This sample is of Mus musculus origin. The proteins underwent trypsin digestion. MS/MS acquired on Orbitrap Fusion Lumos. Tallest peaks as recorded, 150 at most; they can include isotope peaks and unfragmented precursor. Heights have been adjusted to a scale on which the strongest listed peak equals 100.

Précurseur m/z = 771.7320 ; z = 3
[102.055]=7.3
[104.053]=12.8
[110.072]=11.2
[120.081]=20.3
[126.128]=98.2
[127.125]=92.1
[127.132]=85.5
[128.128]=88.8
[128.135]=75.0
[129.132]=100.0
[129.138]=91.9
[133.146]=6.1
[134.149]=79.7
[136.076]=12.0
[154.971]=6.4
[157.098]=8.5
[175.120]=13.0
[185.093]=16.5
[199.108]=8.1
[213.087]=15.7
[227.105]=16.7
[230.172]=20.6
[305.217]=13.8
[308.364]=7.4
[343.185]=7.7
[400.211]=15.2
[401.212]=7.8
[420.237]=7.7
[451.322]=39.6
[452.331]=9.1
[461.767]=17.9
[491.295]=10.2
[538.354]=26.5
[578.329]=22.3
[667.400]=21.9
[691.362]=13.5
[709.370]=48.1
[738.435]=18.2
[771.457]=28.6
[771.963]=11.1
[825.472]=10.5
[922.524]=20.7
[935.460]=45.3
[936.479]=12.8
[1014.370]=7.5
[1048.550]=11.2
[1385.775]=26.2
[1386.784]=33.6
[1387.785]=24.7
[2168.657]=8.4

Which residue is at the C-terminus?
Lysine [K].

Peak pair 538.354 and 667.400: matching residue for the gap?
For a gap of 129.046, the match is glutamate (E), with residue mass 129.043.

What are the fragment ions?
451.322 = y1, 538.354 = y2, 667.400 = y3, 738.435 = y4, 825.472 = y5, 922.524 = y6, 461.767 = y6²⁺, 491.295 = b1, 578.329 = b2, 709.370 = b3, 935.460 = b5, 1048.550 = b6, 691.362 = b3-H2O, 157.098 = internal PS-CO, 185.093 = internal PS, 199.108 = internal PE-CO, 213.087 = internal PD, 227.105 = internal PE, 102.055 = imm(E), 104.053 = imm(M), 305.217 = intact tag, 126.128 = tag reporter, 127.125 = tag reporter, 127.132 = tag reporter, 128.128 = tag reporter, 128.135 = tag reporter, 129.132 = tag reporter, 129.138 = tag reporter, 133.146 = tag reporter, 134.149 = tag reporter

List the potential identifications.
(+304.21)-WSMPELMPDPSAESK(+304.21) (secure, 99%)

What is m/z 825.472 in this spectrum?
That peak, m/z 825.472, is y5: the last 5 residues (SAESK), charge 1+.